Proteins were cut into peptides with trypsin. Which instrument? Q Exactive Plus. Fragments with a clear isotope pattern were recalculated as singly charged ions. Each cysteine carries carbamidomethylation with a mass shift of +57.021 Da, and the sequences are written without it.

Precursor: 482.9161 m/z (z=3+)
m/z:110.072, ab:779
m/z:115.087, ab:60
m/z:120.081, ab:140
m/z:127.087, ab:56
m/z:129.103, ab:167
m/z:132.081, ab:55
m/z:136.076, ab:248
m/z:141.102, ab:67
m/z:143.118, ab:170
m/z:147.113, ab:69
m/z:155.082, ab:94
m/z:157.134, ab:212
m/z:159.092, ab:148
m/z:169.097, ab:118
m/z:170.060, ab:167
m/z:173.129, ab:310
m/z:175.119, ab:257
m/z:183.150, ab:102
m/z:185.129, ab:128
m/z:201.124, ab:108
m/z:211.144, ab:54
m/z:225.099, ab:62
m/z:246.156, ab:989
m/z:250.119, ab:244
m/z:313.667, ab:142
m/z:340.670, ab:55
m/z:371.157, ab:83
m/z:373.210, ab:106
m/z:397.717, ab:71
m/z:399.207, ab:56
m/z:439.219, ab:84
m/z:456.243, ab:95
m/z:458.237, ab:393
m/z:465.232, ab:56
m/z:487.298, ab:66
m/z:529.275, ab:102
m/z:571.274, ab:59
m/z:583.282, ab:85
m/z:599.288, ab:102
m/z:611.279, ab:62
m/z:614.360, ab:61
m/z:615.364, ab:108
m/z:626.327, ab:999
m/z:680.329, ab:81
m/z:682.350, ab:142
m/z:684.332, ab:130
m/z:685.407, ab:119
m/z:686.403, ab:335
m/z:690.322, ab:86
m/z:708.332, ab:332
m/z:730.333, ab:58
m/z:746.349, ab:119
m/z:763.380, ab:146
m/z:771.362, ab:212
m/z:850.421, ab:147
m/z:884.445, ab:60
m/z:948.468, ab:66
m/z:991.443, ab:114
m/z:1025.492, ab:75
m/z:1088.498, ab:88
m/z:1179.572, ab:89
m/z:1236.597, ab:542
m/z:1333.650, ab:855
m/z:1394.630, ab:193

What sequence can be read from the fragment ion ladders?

Precursor at m/z 482.9161 and 3+, hence neutral mass 1445.726 Da.

y series (read from the C-terminus; start 19.018, water plus a proton):
y1 175.119: +156.101 = R
y2 246.156: +71.037 = A
y4 458.237: +212.081 = a gap consistent with D + P
y5 529.275: +71.038 = A
y6 626.327: +97.052 = P
y7 763.380: +137.053 = H
y8 850.421: +87.041 = S
y(n) 1179.572: +329.151 = a gap, not read here
y(n) 1236.597: +57.025 = G
y(n) 1333.650: +97.053 = P
Taking the last y ion from MH+ leaves 113.08 = L/I

What the steps support is LPG[gap 329.151]SHPA[gap 212.081]AR; they leave the rest open. Read L as L or I.

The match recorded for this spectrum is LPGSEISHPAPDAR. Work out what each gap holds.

329.151 Da is SEI, whose residues add up to 329.159.
212.081 Da is PD, whose residues add up to 212.080.
Peptide mass: 1445.726 Da (calculated).

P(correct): 99%
Peaks accounted for:
y(6): 626.327
y(2): 246.156
y(13): 1333.650
immonium H: 110.072
y(12): 1236.597
y(4): 458.237
internal-IS-CO: 173.129
y(1): 175.119
y(8): 850.421
y(7): 763.380
y(6)++: 313.667
internal-PA: 169.097
internal-IS: 201.124
y(5): 529.275
a(2): 183.150
internal-PG: 155.082
y(11): 1179.572
internal-PGSE: 371.157
internal-PA-CO: 141.102
internal-SH: 225.099
internal-PGSEIS: 571.274
internal-PG-CO: 127.087
b(2): 211.144